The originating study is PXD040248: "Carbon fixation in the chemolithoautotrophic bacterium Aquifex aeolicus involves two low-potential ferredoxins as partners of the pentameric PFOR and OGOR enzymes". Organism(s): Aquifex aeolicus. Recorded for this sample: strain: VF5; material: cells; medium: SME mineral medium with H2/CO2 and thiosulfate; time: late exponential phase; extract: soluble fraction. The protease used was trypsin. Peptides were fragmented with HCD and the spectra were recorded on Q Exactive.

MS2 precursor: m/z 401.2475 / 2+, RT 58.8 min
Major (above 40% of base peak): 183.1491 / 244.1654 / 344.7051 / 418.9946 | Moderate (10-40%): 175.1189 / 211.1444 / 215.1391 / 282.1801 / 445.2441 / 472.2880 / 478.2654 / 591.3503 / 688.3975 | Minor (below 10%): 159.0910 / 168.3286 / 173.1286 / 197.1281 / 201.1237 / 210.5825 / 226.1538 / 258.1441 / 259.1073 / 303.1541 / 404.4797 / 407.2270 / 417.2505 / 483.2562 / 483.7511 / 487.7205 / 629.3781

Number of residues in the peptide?
Its length is 7 residues.

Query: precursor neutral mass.
With 1.00728 as the proton mass, (m/z − 1.00728) × 2 = 800.480 Da.

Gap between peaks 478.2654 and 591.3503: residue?
Delta = 113.0849; match: leucine or isoleucine (L/I) (residue mass 113.0841).

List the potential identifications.
IPIAYPK
Estimated probability: 99%
Other contenders: none

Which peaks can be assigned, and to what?
183.1491 = a2; 211.1444 = b2; 226.1538 = y2-18; 244.1654 = y2; 282.1801 = internal PIA; 344.7051 = y6^2; 407.2270 = y3; 445.2441 = internal PIAY; 478.2654 = y4; 591.3503 = y5; 688.3975 = y6

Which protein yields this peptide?
Glutamate synthase [NADPH] large chain (gltB, O67512), residues 563 to 569.

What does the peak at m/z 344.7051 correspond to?
The m/z 344.7051 peak is y6^2, meaning the last 6 residues (PIAYPK), charge 2+.

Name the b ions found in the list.
b2.